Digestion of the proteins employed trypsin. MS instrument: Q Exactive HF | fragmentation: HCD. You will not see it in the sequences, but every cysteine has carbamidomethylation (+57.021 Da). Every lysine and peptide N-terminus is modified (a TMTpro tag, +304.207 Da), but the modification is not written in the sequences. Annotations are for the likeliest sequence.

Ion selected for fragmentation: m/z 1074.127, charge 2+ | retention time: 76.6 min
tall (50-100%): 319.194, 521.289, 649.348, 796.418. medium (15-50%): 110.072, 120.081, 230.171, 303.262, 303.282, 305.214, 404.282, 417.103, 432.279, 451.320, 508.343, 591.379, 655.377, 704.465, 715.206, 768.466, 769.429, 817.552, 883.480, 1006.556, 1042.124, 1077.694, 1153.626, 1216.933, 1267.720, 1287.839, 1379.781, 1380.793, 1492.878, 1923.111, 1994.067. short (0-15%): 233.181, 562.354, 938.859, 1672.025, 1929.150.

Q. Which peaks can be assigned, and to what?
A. 451.320 is y_1, 508.343 is y_2, 655.377 is y_3, 768.466 is y_4, 521.289 is b_2, 649.348 is b_3, 796.418 is b_4, 1006.556 is b_6, 1153.626 is b_7, 1379.781 is b_9, 1492.878 is b_10, 591.379 is y_3-CH4SO, 704.465 is y_4-CH4SO, 817.552 is y_5-CH4SO, 1287.839 is y_9-CH4SO, 1042.124 is precursor-CH4SO++, 120.081 is imm. F, 305.214 is whole tag, 1380.793 is b_9 isotope

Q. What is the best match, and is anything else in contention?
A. TDQFPLFLIIM[+15.9949]GK
Certainty: almost certain, 99%

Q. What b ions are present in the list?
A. b2, b3, b4, b6, b7, b9 and b10.

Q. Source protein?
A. FAS-associated factor 1 (FAF1, Q9UNN5), residues 445 to 457.

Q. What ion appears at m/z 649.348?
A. The ion observed at m/z 649.348 is b_3. It represents the first 3 residues (TDQ), charge 1+.